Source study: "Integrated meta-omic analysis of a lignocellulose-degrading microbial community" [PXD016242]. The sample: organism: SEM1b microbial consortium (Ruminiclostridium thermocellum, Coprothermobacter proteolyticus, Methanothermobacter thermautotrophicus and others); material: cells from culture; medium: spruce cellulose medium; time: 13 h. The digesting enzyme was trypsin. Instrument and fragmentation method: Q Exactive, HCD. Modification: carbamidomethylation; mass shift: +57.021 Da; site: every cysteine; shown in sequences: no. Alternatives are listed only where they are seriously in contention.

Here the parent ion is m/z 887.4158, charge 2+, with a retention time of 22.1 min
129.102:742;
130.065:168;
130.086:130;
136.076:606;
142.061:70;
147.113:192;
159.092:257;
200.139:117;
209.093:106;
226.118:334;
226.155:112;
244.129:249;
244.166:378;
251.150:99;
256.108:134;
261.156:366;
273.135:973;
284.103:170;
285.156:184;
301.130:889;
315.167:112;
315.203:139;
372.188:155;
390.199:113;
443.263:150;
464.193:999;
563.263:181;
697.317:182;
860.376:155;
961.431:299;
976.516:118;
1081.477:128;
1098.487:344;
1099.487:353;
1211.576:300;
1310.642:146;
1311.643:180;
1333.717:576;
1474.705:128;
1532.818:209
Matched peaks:
| m/z | ion |
|---|---|
| 147.113 | y1 |
| 261.156 | y2 |
| 390.199 | y3 |
| 697.317 | y6 |
| 860.376 | y7 |
| 961.431 | y8 |
| 1098.487 | y9 |
| 1211.576 | y10 |
| 1310.642 | y11 |
| 301.130 | b2 |
| 464.193 | b3 |
| 563.263 | b4 |
| 129.102 | y1-H2O |
| 130.086 | y1-NH3 |
| 244.129 | y2-NH3 |
| 372.188 | y3-H2O |
| 284.103 | b2-NH3 |
| 273.135 | a2 |
| 251.150 | internal-IH |
| 136.076 | Imm-Y |
| 159.092 | Imm-W |
| 1099.487 | y9 13C |
| 1311.643 | y11 13C |
Top candidate: NWYVIHTYSGYENK, 99%
Bonds covered: 10 of 13; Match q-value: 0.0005; Source protein: Transcription termination/antitermination protein NusG (nusG, F4LRE8); Location: 4-17; Organism: Tepidanaerobacter acetatoxydans